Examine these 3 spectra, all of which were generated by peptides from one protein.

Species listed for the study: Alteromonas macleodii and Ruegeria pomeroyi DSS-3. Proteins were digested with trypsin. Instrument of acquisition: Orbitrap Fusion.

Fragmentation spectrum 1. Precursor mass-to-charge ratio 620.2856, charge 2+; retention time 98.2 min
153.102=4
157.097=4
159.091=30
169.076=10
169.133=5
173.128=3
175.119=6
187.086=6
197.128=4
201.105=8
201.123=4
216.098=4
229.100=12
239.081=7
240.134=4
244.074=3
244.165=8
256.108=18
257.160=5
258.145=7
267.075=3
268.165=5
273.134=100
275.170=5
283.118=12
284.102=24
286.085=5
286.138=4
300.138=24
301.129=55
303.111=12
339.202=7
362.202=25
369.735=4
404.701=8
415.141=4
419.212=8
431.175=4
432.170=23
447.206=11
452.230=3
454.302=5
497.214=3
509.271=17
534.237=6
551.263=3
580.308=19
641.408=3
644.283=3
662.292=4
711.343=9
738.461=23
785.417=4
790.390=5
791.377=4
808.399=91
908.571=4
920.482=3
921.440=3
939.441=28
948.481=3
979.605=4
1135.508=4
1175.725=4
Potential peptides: {"NWMPMAFSQK": 0.99}
Annotated peaks: 275.170 (y2 +QK), 362.202 (y3 +S), 509.271 (y4 +F), 580.308 (y5 +A), 711.343 (y6 +M), 808.399 (y7 +P), 404.701 (y7++), 939.441 (y8 +M), 301.129 (b2 +NW), 432.170 (b3 +M), 257.160 (y2-H2O), 258.145 (y2-NH3), 790.390 (y7-H2O), 791.377 (y7-NH3), 283.118 (b2-H2O), 284.102 (b2-NH3), 415.141 (b3-NH3), 273.134 (a2), 201.105 (internal MP-CO), 216.098 (internal SQ), 229.100 (internal MP), 300.138 (internal PMA), 431.175 (internal MPMA), 447.206 (internal PMAF), 534.237 (internal PMAFS), 662.292 (internal PMAFSQ), 159.091 (imm. W)
Probable co-eluting peptide: GDLGVELPVAAVPPIQKR, 3+, precursor 620.36. Ions: 175.119 (y1), 286.138 (b3), 641.408 (y5), 738.461 (y6), 908.571 (y8), 979.605 (y9), 1175.725 (y11)

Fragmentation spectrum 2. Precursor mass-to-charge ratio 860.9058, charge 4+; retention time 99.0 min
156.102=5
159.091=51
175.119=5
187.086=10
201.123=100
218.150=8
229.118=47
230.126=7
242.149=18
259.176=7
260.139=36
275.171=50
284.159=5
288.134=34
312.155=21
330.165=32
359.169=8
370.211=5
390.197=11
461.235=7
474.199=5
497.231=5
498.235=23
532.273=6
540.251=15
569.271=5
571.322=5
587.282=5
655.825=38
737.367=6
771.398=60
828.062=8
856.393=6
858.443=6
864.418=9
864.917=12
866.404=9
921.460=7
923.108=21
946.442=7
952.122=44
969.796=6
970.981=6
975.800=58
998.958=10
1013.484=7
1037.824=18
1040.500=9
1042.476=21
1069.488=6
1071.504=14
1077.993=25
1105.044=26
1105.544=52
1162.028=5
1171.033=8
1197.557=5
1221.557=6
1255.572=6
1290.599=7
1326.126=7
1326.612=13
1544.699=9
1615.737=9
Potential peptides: {"DITWASGLDENGRPIFNEDNRPGDPAAAADGAK": 0.99}
Annotated peaks: 218.150 (y2 +AK), 275.171 (y3 +G), 390.197 (y4 +D), 461.235 (y5 +A), 532.273 (y6 +A), 771.398 (y9 +PAA), 1040.500 (y12 +PGD), 655.825 (y14++ +NR), 1013.484 (y20++), 828.062 (y24+++), 866.404 (y25+++ +D), 952.122 (y28+++ +SGL), 975.800 (y29+++ +A), 1037.824 (y30+++ +W), 1071.504 (y31+++ +T), 229.118 (b2 +DI), 330.165 (b3 +T), 587.282 (b5 +WA), 1290.599 (y25-NH3++), 312.155 (b3-H2O), 498.235 (b4-H2O), 569.271 (b5-H2O), 1326.612 (b24-H2O++), 201.123 (a2), 260.139 (internal TW-CO), 288.134 (internal TW), 359.169 (internal TWA), 159.091 (imm. W)

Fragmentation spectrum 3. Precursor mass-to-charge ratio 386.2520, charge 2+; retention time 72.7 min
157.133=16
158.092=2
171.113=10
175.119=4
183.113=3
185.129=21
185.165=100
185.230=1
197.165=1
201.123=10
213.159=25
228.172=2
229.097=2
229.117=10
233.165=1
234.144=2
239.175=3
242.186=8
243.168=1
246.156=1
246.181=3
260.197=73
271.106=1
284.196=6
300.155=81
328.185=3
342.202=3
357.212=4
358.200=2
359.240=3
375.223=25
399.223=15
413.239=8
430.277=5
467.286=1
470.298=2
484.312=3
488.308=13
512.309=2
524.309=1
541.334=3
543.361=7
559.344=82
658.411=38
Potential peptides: {"IVALDLK": 0.98}
Annotated peaks: 260.197 (y2 +LK), 375.223 (y3 +D), 488.308 (y4 +L), 559.344 (y5 +A), 658.411 (y6 +V), 213.159 (b2 +IV), 284.196 (b3 +A), 512.309 (b5 +LD), 242.186 (y2-H2O), 243.168 (y2-NH3), 357.212 (y3-H2O), 358.200 (y3-NH3), 470.298 (y4-H2O), 541.334 (y5-H2O), 185.165 (a2), 484.312 (a5), 157.133 (internal AL-CO), 171.113 (internal VA), 185.129 (internal AL), 201.123 (internal LD-CO), 229.117 (internal LD), 300.155 (internal ALD), 342.202 (internal LDL), 399.223 (internal VALD), 413.239 (internal ALDL)

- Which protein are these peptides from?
  Quinoprotein ethanol dehydrogenase (SPO1508, Q5LTA6, Ruegeria pomeroyi).

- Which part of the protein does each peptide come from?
  IVALDLK (167-173), DITWASGLDENGRPIFNEDNRPGDPAAAADGAK (385-417), NWMPMAFSQK (432-441).

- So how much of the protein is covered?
  8% of the protein: 50 of 606 residues.